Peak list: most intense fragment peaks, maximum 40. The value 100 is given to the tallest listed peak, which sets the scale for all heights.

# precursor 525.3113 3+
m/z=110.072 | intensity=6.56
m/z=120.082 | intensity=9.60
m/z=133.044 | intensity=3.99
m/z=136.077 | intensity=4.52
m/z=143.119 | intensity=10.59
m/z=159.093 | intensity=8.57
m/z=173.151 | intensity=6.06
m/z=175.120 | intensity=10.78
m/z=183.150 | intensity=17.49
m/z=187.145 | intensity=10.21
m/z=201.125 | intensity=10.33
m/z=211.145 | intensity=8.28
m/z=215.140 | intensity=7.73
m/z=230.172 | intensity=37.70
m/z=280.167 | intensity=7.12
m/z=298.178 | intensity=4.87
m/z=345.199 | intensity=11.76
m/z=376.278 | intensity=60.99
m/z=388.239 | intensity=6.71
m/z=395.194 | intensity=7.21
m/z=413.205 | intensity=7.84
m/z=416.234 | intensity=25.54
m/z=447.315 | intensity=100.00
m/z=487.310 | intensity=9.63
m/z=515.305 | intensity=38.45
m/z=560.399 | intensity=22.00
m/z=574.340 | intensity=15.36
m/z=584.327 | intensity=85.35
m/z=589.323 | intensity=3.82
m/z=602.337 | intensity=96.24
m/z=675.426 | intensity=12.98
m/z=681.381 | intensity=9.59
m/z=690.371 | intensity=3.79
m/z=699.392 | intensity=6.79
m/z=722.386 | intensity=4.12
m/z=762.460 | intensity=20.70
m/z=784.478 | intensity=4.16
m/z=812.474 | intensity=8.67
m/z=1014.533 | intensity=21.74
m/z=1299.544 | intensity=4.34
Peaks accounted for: y(1) +K(+229.16) at 376.278 | y(2) +A at 447.315 | y(3) +L at 560.399 | y(4) +D at 675.426 | y(5) +S at 762.460 | b(1) +(+229.16)-D at 345.199 | b(2) +A at 416.234 | b(3) +V at 515.305 | b(4) +S at 602.337 | b(5) +P at 699.392 | b(6) +L at 812.474 | b(8) +SD at 1014.533 | b(4)-H2O at 584.327 | b(5)-H2O at 681.381 | a(2) at 388.239 | a(3) at 487.310 | a(4) at 574.340 | a(6) at 784.478 | int(PL-CO) at 183.150 | int(LS) at 201.125 | int(PL) at 211.145 | int(SPL-H2O) at 280.167 | int(SPL) at 298.178 | int(PLSD) at 413.205 | tag ion at 230.172
Peptide call: (+229.16)-DAVSPLSDLAK(+229.16), secure
Mods: a TMT 6/10/11-plex tag on the N-terminus and a TMT 6/10/11-plex tag on K11
Error: -0.5 ppm
Intensity explained: 86%
Bonds covered: 10 of 10
Protein: 2-oxoglutarate dehydrogenase E1 component (odhA, Q59106)
Organism: Cupriavidus necator

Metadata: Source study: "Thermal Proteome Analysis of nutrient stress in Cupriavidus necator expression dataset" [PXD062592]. This one is from Cupriavidus necator H16. The sample was digested using trypsin. The instrument in this experiment was Q Exactive. Peaks come from MaxQuant's processed lists, in which most multiply charged fragments are given as 1+.